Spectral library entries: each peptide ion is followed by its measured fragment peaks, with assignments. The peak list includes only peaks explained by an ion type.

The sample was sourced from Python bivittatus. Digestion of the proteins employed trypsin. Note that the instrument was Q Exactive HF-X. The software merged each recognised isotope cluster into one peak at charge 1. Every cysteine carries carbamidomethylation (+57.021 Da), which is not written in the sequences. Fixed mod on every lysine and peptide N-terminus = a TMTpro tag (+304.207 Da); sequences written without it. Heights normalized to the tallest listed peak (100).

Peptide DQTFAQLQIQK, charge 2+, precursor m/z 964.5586
120.081: 6% = imm(F)
242.150: 6% = int QL
305.215: 42% = intact tag
420.241: 73% = b1+
451.320: 100% = y1+
520.307: 7% = a2+
548.301: 29% = b2+
561.367: 6% = y2-H2O+
562.351: 17% = y2-NH3+
579.379: 68% = y2+
621.355: 8% = a3+
649.348: 37% = b3+
692.463: 55% = y3+
768.423: 13% = a4+
778.406: 8% = b4-H2O+
796.417: 50% = b4+
803.495: 15% = y4-NH3+
820.522: 39% = y4+
839.460: 4% = a5+
867.454: 63% = b5+
933.605: 40% = y5+
967.517: 6% = a6+
968.520: 7% = a6+ 13C
995.512: 92% = b6+
1044.642: 10% = y6-NH3+
1061.664: 21% = y6+
1080.606: 6% = a7+
1108.597: 58% = b7+
1132.702: 26% = y7+
1208.664: 5% = a8+
1236.655: 68% = b8+
1279.772: 13% = y8+
1332.723: 11% = b9-NH3+
1477.811: 4% = b10+
Reliability: 99%

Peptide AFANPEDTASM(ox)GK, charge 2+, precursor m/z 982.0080
305.214: 22% = intact tag
342.130: 4% = int PED
348.257: 20% = a1+
376.251: 70% = b1+
451.320: 16% = y1+
495.325: 16% = a2+
508.342: 36% = y2+
514.214: 1% = int PEDTA
523.320: 49% = b2+
591.379: 20% = y3-CH4SO+
594.357: 49% = b3+
655.377: 7% = y3+
678.411: 26% = y4-CH4SO+
680.405: 19% = a4+
708.400: 100% = b4+
742.409: 14% = y4+
749.448: 15% = y5-CH4SO+
805.455: 3% = b5+
813.446: 7% = y5+
850.496: 27% = y6-CH4SO+
906.501: 3% = a6+
914.494: 15% = y6+
917.469: 2% = b6-NH3+
934.495: 11% = b6+
965.523: 11% = y7-CH4SO+
1029.520: 7% = y7+
1049.522: 32% = b7+
1094.564: 3% = y8-CH4SO+
1122.575: 1% = a8+
1150.571: 9% = b8+
1158.564: 1% = y8+
1191.617: 52% = y9-CH4SO+
1203.596: 4% = b9-H2O+
1221.606: 9% = b9+
1237.604: 3% = y9-H2O+
1255.616: 25% = y9+
1280.645: 3% = a10+
1290.631: 2% = b10-H2O+
1305.662: 11% = y10-CH4SO+
1308.640: 7% = b10+
1369.661: 6% = y10+
1376.698: 7% = y11-CH4SO+
1391.677: 3% = b11-CH4SO+
1440.696: 3% = y11+
1448.700: 2% = b12-CH4SO+
1455.674: 1% = b11+
1523.767: 8% = y12-CH4SO+
1587.765: 3% = y12+
1963.009: 47% = prec+
Reliability: 99%

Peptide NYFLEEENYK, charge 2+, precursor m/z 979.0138
120.081: 1% = imm(F)
136.076: 2% = imm(Y)
244.093: 1% = int EN
259.093: 1% = int EE
305.214: 14% = intact tag
391.262: 4% = a1+
419.257: 29% = b1+
451.320: 33% = y1+
554.326: 13% = a2+
582.321: 24% = b2+
614.383: 17% = y2+
701.394: 10% = a3+
711.399: 1% = y3-NH3+
728.427: 17% = y3+
729.389: 34% = b3+
814.479: 4% = a4+
825.447: 1% = b4-NH3+
839.460: 2% = y4-H2O+
840.446: 2% = y4-NH3+
842.473: 23% = b4+
857.469: 15% = y4+
943.519: 4% = a5+
968.503: 3% = y5-H2O+
969.487: 1% = y5-NH3+
971.516: 23% = b5+
986.511: 15% = y5+
1072.562: 2% = a6+
1097.538: 4% = y6-H2O+
1100.559: 18% = b6+
1115.554: 16% = y6+
1201.604: 2% = a7+
1212.578: 1% = b7-NH3+
1228.638: 10% = y7+
1229.599: 17% = b7+
1315.651: 3% = a8+
1326.621: 1% = b8-NH3+
1343.644: 18% = b8+
1357.686: 2% = y8-H2O+
1375.705: 9% = y8+
1478.705: 4% = a9+
1489.679: 1% = b9-NH3+
1506.706: 9% = b9+
1538.768: 7% = y9+
1957.019: 100% = prec+
Reliability: 99%